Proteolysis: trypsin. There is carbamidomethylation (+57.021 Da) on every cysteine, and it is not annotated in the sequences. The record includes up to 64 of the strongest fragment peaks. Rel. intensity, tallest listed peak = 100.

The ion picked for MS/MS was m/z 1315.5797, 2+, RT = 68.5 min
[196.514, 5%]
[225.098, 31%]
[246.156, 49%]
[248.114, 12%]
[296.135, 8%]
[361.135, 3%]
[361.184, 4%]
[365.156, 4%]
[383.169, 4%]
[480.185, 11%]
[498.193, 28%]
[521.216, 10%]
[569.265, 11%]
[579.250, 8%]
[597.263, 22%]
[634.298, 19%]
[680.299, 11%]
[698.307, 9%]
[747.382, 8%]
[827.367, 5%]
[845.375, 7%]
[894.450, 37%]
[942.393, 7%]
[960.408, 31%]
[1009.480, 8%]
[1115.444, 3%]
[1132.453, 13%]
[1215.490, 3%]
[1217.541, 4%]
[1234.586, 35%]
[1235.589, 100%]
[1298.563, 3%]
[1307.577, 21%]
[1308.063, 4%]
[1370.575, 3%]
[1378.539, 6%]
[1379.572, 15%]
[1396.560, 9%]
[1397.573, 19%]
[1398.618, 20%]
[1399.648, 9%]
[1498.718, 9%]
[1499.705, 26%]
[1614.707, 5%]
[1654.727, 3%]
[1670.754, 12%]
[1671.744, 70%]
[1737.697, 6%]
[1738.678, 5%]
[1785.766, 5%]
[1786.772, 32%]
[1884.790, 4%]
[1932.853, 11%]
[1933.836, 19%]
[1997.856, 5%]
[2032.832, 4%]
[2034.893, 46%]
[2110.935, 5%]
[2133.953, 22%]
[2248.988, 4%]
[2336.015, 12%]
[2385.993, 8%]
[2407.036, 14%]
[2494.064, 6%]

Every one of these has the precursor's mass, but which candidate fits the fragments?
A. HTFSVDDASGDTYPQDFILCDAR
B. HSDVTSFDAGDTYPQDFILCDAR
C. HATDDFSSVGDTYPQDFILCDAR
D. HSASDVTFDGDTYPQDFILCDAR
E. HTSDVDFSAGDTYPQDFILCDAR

It is D, HSASDVTFDGDTYPQDFILCDAR. Matched b and y ion counts: 14 for A, 15 for B, 14 for C, 23 for D and 14 for E.

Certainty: high
Fragment annotation: 246.156 (y(2)+), 361.184 (y(3)+), 521.216 (y(4)+), 634.298 (y(5)+), 747.382 (y(6)+), 894.450 (y(7)+), 1009.480 (y(8)+), 1234.586 (y(10)+), 1498.718 (y(12)+), 1670.754 (y(14)+), 1785.766 (y(15)+), 1932.853 (y(16)+), 225.098 (b(2)+), 296.135 (b(3)+), 383.169 (b(4)+), 498.193 (b(5)+), 597.263 (b(6)+), 698.307 (b(7)+), 845.375 (b(8)+), 960.408 (b(9)+), 1132.453 (b(11)+), 1396.560 (b(13)+), 942.393 (b(17)++), 365.156 (b(4)-H2O+), 480.185 (b(5)-H2O+), 579.250 (b(6)-H2O+), 680.299 (b(7)-H2O+), 827.367 (b(8)-H2O+), 1215.490 (b(12)-H2O+), 1378.539 (b(13)-H2O+), 569.265 (a(6)+), 361.135 (SASD internal)